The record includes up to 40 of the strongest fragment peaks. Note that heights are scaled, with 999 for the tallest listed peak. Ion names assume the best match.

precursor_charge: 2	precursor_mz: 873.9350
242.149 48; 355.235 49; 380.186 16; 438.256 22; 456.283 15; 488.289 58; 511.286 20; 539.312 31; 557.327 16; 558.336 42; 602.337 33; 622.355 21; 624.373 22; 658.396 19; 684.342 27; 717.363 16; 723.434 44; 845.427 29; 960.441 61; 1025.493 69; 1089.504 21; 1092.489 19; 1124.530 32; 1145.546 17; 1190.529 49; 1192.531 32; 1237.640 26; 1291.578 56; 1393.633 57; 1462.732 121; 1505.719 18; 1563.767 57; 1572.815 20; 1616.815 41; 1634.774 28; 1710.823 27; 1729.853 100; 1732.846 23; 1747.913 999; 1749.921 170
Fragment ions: 242.149 = b2, 355.235 = b3, 456.283 = b4, 488.289 = y4, 539.312 = b5-H2O, 557.327 = b5, 602.337 = y5, 717.363 = y6, 845.427 = y7, 960.441 = y8, 1089.504 = y9, 1145.546 = b10, 1190.529 = y10, 1291.578 = y11, 1505.719 = y13
Sequence: LQITTTEDQDNPLMK
Confidence: confident, 99%
PTMs: none | Chemical formula: C73H123N19O28S | Theoretical neutral mass: 1745.8506 Da | Explained intensity: 20% | Bond coverage: 10 of 14 | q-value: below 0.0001 | Organism: Flavobacterium johnsoniae | Precursor neutral mass: 1745.855 Da | Stretches of unproven order: L1-Q2, P12-K15

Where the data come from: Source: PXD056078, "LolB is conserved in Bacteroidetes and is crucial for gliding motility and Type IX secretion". Sample origin: Flavobacterium johnsoniae. Cleavage enzyme: trypsin. Spectra were acquired on timsTOF Pro.